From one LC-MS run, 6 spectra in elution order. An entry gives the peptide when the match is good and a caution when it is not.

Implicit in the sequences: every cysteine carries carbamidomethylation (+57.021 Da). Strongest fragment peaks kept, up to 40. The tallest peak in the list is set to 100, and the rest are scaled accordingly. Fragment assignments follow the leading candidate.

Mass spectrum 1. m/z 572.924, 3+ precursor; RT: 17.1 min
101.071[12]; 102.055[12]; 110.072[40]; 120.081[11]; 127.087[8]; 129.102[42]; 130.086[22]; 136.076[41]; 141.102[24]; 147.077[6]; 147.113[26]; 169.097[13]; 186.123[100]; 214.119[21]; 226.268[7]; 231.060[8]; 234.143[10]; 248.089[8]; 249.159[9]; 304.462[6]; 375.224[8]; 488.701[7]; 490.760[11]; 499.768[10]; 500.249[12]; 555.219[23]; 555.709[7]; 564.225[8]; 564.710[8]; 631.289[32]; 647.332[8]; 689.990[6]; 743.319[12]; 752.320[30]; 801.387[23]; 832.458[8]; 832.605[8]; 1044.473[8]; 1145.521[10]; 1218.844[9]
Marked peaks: 101.071 is immonium Q | 102.055 is immonium E | 110.072 is immonium H | 129.102 is y1-H2O | 130.086 is y1-NH3 | 147.113 is y1 | 186.123 is a2 | 214.119 is b2 | 231.060 is int(N(deam)D) | 234.143 is y2 | 500.249 is y4 | 631.289 is y5 | 743.319 is y13-H2O^2 | 752.320 is y13^2 | 801.387 is y7 | 1044.473 is y9 | 1145.521 is y10
Top candidate: NVN(deam)DQTNEGIMHESK - likely, 70% or NVNDQ(deam)TNEGIMHESK - unlikely, 25%
The fragments leave the site open.

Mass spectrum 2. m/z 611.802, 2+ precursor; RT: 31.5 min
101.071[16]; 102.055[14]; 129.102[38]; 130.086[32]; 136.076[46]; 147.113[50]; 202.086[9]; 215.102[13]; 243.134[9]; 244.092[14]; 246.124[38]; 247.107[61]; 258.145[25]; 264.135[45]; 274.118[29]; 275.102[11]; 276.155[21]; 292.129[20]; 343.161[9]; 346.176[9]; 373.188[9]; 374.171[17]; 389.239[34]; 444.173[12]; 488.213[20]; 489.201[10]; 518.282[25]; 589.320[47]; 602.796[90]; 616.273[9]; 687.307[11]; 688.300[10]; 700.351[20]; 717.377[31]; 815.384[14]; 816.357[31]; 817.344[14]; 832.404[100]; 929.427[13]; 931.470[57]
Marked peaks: 101.071 is a1 | 102.055 is immonium E | 129.102 is y1-H2O | 130.086 is y1-NH3 | 136.076 is immonium Y | 147.113 is y1 | 215.102 is int(VD) | 243.134 is int(EL) | 244.092 is int(DQ) | 258.145 is y2-H2O | 264.135 is a2 | 274.118 is b2-H2O | 275.102 is b2-NH3 | 276.155 is y2 | 292.129 is b2 | 343.161 is int(VDQ) | 373.188 is b3-H2O | 374.171 is b3-NH3 | 389.239 is y3 | 444.173 is int(DQAE) | 488.213 is b4-H2O | 489.201 is b4-NH3 | 518.282 is y4 | 589.320 is y5 | 602.796 is prec-H2O^2 | 616.273 is b5-H2O | 687.307 is b6-H2O | 688.300 is b6-NH3 | 700.351 is y6-NH3 | 717.377 is y6 | 815.384 is y7-NH3 | 816.357 is b7-H2O | 817.344 is b7-NH3 | 832.404 is y7 | 931.470 is y8
Top candidate: QYVDQAELEK - confident, 99%
Modified residues: none
Monoisotopic mass: 1221.5877 Da

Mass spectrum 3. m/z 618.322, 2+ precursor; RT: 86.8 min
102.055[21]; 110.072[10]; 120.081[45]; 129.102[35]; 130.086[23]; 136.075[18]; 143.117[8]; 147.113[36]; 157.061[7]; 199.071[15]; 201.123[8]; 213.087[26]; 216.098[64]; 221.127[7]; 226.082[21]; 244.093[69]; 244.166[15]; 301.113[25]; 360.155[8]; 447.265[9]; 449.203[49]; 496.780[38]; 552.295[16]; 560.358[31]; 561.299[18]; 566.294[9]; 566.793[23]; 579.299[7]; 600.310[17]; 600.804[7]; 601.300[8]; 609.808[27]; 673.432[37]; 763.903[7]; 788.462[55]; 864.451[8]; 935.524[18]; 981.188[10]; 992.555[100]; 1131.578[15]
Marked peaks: 102.055 is immonium E | 120.081 is immonium F | 129.102 is y1-H2O | 130.086 is y1-NH3 | 147.113 is y1 | 216.098 is a2 | 226.082 is b2-H2O | 244.093 is b2 | 301.113 is b3 | 447.265 is y4 | 496.780 is y9^2 | 552.295 is y10-H2O^2 | 560.358 is y5 | 561.299 is y10^2 | 609.808 is prec-NH3^2 | 673.432 is y6 | 788.462 is y7 | 935.524 is y8 | 992.555 is y9
Top candidate: NEGFDLLRSGK - confident, 99%
Modified residues: none
Monoisotopic mass: 1234.6306 Da

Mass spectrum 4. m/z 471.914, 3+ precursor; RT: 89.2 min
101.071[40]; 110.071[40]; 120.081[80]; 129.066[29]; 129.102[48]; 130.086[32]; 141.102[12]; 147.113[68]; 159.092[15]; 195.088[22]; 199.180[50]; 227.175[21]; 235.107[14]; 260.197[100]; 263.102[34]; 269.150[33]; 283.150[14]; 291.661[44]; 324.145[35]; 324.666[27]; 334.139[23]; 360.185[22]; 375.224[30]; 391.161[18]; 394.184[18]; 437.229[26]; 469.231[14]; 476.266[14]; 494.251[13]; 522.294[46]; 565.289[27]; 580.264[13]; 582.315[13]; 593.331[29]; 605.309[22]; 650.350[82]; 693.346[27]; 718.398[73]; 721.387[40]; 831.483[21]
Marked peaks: 101.071 is immonium Q | 110.071 is immonium H | 120.081 is immonium F | 129.066 is int(GA) | 129.102 is y1-H2O | 130.086 is y1-NH3 | 147.113 is y1 | 159.092 is immonium W | 195.088 is int(HG) | 235.107 is int(FD-CO) | 260.197 is y2 | 263.102 is int(FD) | 283.150 is b5^2 | 324.145 is int(WH) | 334.139 is int(AFD) | 375.224 is y3 | 391.161 is int(GAFD) | 394.184 is int(HGAQ) | 437.229 is b3 | 494.251 is b4 | 522.294 is y4 | 565.289 is b5 | 593.331 is y5 | 650.350 is y6 | 693.346 is b6 | 721.387 is y7
Top candidate: LWHGAQAGAFDLK - confident, 99%
Modified residues: none
Monoisotopic mass: 1412.7201 Da

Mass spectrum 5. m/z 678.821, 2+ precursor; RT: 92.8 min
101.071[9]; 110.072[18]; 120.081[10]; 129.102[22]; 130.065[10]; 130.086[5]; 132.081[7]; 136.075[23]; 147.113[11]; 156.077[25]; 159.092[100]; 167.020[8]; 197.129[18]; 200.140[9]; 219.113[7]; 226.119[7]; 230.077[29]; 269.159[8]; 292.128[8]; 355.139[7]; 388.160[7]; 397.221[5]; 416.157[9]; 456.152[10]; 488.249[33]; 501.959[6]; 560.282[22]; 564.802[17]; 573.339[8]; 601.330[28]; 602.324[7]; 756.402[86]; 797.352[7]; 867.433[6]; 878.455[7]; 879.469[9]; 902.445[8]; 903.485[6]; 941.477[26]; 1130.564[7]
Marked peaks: 101.071 is immonium Q | 110.072 is immonium H | 136.075 is immonium Y | 156.077 is y1 | 159.092 is immonium W | 197.129 is int(PV) | 226.119 is int(QP) | 230.077 is b2 | 269.159 is y2 | 292.128 is int(YQ) | 388.160 is a3 | 397.221 is y3 | 416.157 is b3 | 456.152 is b4-NH3 | 488.249 is int(QPVY) | 560.282 is y4 | 601.330 is int(PVYQL) | 756.402 is y6 | 797.352 is b7 | 867.433 is y7-NH3 | 941.477 is y8
Top candidate: NN(deam)WGQPVYQLH - likely, 70% or N(deam)NWGQPVYQLH - unlikely, 30%
The fragments leave the site open.

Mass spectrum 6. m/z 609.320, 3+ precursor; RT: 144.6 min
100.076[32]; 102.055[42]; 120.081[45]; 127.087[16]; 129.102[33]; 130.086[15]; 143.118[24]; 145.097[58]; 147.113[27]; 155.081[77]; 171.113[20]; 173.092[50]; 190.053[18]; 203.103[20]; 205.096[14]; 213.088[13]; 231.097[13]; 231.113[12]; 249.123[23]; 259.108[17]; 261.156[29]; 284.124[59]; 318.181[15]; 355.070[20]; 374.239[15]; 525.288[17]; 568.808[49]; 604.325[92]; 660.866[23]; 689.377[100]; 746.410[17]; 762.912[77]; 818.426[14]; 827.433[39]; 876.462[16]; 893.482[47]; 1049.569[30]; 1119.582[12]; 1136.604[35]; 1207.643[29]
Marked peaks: 102.055 is immonium E | 120.081 is immonium F | 129.102 is y1-H2O | 130.086 is y1-NH3 | 143.118 is int(GL-CO) | 145.097 is a2 | 147.113 is y1 | 155.081 is b2-H2O | 171.113 is int(GL) | 173.092 is b2 | 203.103 is int(TE-CO) | 205.096 is int(FG) | 213.088 is int(TE-H2O) | 231.097 is int(TE) | 231.113 is int(FT-H2O) | 249.123 is int(FT) | 261.156 is y2 | 284.124 is b3-H2O | 318.181 is int(FGL) | 374.239 is y3 | 525.288 is y9^2 | 568.808 is y10^2 | 604.325 is y11^2 | 660.866 is y12^2 | 689.377 is y13^2 | 746.410 is y6 | 762.912 is y14^2 | 818.426 is y15-H2O^2 | 827.433 is y15^2 | 876.462 is y7-NH3 | 893.482 is y7 | 1049.569 is y9 | 1119.582 is y10-NH3 | 1136.604 is y10 | 1207.643 is y11
Top candidate: ATEFGLASGVFTRDINK - confident, 99%
Modified residues: none
Monoisotopic mass: 1824.9370 Da

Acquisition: The sample originates from Homo sapiens. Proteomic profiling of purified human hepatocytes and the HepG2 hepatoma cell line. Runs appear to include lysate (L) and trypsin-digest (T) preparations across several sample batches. Recorded for this sample: method: Q Exactive, LC-MS/MS. The spectra were recorded with HCD fragmentation.